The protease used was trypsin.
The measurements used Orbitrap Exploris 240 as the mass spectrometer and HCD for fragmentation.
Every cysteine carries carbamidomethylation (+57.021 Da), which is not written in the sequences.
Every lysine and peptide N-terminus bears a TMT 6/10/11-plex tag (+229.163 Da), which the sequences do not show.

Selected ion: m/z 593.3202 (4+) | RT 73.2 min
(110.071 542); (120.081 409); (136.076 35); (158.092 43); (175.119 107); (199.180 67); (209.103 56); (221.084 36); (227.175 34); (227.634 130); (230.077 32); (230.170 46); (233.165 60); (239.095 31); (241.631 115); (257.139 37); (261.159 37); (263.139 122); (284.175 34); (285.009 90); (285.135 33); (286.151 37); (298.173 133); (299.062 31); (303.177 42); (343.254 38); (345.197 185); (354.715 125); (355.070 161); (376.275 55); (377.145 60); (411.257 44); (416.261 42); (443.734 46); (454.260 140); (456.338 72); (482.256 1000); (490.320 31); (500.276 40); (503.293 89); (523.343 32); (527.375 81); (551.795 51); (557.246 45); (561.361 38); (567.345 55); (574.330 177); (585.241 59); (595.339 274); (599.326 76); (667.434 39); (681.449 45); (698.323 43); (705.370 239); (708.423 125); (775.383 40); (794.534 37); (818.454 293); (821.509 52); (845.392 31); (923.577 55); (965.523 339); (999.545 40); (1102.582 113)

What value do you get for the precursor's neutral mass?
The m/z less the proton mass (1.00728), all multiplied by 4, is 2369.252 Da.

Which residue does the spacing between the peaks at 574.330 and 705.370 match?
The peaks are 131.040 apart, matching methionine (M) with residue mass 131.040.

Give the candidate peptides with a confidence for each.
{"DHILLFNDAHFLMASLGAR": "99%"}

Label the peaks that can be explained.
Imm-H 110.071 | Imm-F 120.081 | y1-NH3 158.092 | y1 175.119 | int IL-CO 199.180 | int AH 209.103 | int IL 227.175 | int ND 230.077 | cleaved tag 230.170 | int LF-CO 233.165 | b2++ 241.631 | int HF-CO 257.139 | int LF 261.159 | int HF 285.135 | y3-NH3 286.151 | b3++ 298.173 | y3 303.177 | b1 345.197 | b4++ 354.715 | int FND 377.145 | b5++ 411.257 | y4 416.261 | a2 454.260 | b2 482.256 | y5 503.293 | y10++ 551.795 | a3 567.345 | y6 574.330 | b3 595.339 | b8++ 599.326 | y7 705.370 | b4 708.423 | y14++ 775.383 | y8 818.454 | b5 821.509 | y9 965.523 | y10 1102.582

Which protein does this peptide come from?
Tetratricopeptide repeat protein 38 (Ttc38, A3KMP2), residues 322 to 340.